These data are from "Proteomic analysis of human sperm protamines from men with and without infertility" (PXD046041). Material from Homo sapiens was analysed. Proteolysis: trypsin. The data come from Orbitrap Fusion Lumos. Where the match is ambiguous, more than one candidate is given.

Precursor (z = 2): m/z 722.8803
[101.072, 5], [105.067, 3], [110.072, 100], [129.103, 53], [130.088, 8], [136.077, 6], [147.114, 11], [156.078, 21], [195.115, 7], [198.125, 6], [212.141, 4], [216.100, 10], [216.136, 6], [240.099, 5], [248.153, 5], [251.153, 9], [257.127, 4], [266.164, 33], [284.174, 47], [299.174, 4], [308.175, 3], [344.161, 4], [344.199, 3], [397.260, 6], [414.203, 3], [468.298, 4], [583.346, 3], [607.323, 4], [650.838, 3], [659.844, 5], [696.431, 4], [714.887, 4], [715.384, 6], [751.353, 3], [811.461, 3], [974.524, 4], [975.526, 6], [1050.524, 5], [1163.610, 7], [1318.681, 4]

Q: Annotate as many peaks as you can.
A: 101.07: imm(Q) | 110.07: imm(H) | 129.10: y1-H2O | 130.09: y1-NH3 | 136.08: imm(Y) | 147.11: y1 | 198.13: b2-H2O | 216.10: internal SQ | 216.14: b2 | 251.15: internal LH | 257.13: internal QQ | 266.16: y2-H2O | 284.17: y2 | 299.17: internal LNA | 344.16: internal SQQ | 344.20: b3 | 397.26: y3 | 414.20: internal DLNA | 468.30: y4

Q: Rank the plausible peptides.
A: KSQQYDLNALHK [99%]

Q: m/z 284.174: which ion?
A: m/z 284.174 is labelled y2, which refers to the last 2 residues (HK), charge 1+.

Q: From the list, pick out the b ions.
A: b2 and b3.

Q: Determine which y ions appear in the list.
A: y1, y2, y3 and y4.

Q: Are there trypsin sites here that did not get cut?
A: Yes; the enzyme missed 1, after K1.